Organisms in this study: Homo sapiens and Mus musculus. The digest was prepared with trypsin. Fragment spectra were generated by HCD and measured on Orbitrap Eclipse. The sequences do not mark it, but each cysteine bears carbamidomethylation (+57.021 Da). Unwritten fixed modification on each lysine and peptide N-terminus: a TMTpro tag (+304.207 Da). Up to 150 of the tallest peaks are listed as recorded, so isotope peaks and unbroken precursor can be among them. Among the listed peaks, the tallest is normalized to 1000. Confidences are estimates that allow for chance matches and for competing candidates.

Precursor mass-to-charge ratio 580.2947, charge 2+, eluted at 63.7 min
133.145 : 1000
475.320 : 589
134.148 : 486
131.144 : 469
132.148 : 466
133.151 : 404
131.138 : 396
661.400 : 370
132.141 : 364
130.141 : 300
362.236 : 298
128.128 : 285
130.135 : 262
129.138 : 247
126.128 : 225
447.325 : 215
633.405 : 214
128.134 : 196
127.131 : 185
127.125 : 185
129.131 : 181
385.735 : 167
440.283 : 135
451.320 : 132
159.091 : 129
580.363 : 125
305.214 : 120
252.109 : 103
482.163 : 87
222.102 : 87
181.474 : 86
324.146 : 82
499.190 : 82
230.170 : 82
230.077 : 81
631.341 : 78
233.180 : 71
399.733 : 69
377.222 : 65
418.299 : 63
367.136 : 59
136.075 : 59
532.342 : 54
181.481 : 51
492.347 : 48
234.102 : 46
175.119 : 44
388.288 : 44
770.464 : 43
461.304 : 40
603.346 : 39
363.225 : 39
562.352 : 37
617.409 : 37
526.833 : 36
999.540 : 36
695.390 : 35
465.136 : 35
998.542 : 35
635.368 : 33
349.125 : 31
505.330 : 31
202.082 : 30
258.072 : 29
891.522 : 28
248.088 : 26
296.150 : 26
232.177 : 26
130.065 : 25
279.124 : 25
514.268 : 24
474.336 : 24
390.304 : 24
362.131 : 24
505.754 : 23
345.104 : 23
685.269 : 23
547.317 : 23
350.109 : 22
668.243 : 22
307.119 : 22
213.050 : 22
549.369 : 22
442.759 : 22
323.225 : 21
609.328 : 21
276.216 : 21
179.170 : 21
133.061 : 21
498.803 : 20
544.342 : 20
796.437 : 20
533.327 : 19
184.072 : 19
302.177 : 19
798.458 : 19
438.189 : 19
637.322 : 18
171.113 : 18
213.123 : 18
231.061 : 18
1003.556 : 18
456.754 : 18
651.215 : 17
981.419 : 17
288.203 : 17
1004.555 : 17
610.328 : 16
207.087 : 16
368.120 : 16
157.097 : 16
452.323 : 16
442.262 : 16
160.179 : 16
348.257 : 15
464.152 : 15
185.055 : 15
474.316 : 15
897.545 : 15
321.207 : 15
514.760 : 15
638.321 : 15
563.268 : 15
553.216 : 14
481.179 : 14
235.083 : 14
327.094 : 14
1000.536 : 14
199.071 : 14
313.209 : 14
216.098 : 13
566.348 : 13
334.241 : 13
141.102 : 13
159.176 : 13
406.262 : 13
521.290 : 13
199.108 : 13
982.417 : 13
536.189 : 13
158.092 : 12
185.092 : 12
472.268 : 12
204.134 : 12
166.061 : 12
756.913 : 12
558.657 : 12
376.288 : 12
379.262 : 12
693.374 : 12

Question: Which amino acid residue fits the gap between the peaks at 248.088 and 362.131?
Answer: A gap of 114.043 fits asparagine (N), residue mass 114.043.

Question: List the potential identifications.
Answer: GIWHNDN - 98%

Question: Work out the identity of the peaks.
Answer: 133.145 = reporter ion | 475.320 = b(2) | 134.148 = reporter ion | 131.144 = reporter ion | 132.148 = reporter ion | 133.151 = reporter ion | 131.138 = reporter ion | 661.400 = b(3) | 132.141 = reporter ion | 130.141 = reporter ion | 362.236 = b(1) | 128.128 = reporter ion | 130.135 = reporter ion | 129.138 = reporter ion | 126.128 = reporter ion | 447.325 = a(2) | 633.405 = a(3) | 128.134 = reporter ion | 127.131 = reporter ion | 127.125 = reporter ion | 129.131 = reporter ion | 159.091 = imm. W | 305.214 = cleaved tag | 252.109 = int(HN) | 482.163 = y(4)-NH3 | 324.146 = int(WH) | 499.190 = y(4) | 230.077 = y(2)-H2O | 399.733 = b(4)²⁺ | 367.136 = int(HND) | 770.464 = a(4) | 248.088 = y(2) | 296.150 = int(WH-CO) | 514.268 = b(6)²⁺ | 362.131 = y(3) | 505.754 = b(6)-NH3²⁺ | 345.104 = y(3)-NH3 | 685.269 = y(5) | 668.243 = y(5)-NH3 | 798.458 = b(4) | 438.189 = int(WHN) | 231.061 = y(2)-NH3 | 456.754 = b(5)²⁺ | 553.216 = int(WHND) | 481.179 = y(4)-H2O | 334.241 = a(1)

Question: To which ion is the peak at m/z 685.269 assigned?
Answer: The peak at m/z 685.269 is y(5): the last 5 residues (WHNDN), charge 1+.